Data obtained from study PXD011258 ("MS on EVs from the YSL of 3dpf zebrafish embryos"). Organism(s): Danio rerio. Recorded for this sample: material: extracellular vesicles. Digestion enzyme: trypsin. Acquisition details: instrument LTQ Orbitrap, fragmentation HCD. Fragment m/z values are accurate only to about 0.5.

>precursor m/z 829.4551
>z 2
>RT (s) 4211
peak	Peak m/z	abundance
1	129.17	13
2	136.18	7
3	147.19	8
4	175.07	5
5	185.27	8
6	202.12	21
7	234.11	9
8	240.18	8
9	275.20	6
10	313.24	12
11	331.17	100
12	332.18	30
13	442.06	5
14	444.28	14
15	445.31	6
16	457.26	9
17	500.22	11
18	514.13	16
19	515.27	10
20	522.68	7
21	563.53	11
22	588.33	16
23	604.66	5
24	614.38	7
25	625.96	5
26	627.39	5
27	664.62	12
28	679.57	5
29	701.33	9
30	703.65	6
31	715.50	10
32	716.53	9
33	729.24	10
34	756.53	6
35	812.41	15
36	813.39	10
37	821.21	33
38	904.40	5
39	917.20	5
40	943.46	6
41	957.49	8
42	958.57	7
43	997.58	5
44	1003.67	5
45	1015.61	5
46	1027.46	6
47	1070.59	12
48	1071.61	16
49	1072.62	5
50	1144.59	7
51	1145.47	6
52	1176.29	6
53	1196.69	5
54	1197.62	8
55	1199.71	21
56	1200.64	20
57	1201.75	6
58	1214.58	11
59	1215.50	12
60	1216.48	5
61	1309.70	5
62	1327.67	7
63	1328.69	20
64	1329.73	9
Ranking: {"NSEKELELTVALPSK": "very high"}
Formula: C72H124N18O26
Theoretical neutral mass: 1656.8934 Da
Mass error: +1.3 ppm
Matched intensity: 47%
Measured neutral mass: 1656.896 Da
Ion assignments: 331.17 = y3 or b3; 202.12 = b2; 1199.71 = y11; 588.33 = b5; 812.41 = b7-H2O; 444.28 = y4; 129.17 = y1-H2O; 664.62 = y12 2+ or b12 2+; 1070.59 = y10; 313.24 = y3-H2O or b3-H2O; 1214.58 = b11; 715.50 = y7; 729.24 = y13 2+; 701.33 = b6; 234.11 = y2; 1197.62 = b11-NH3; 957.49 = y9; 147.19 = y1; 614.38 = y6; 1027.46 = b9-NH3; 943.46 = b8; 1196.69 = b11-H2O